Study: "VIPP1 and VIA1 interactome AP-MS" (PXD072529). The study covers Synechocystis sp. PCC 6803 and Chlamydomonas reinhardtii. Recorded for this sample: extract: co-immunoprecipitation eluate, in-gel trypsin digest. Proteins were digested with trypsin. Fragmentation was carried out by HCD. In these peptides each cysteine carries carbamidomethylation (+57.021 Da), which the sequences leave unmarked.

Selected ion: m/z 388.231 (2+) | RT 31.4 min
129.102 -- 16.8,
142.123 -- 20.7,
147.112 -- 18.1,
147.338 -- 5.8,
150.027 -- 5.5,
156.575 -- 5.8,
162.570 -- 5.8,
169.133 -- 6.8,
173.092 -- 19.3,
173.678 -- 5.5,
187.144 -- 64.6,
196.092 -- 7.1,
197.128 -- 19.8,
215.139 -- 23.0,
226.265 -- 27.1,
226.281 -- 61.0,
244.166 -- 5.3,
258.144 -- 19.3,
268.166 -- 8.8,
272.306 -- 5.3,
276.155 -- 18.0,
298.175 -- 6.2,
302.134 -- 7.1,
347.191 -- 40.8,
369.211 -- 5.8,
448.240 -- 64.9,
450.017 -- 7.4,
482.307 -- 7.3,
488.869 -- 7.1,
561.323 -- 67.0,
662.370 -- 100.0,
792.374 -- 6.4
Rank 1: ITITAEK
P(correct): 99%
Modifications: none | Chemical formula: C34H62N8O12 | Share of listed intensity explained: 69% | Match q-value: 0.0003 | Order not fixed by the main ion series: none
What each peak is:
147.112  y1
276.155  y2
347.191  y3
448.240  y4
561.323  y5
662.370  y6
215.139  b2
129.102  y1-H2O
258.144  y2-H2O
197.128  b2-H2O
187.144  a2
173.092  internal TA
302.134  internal TAE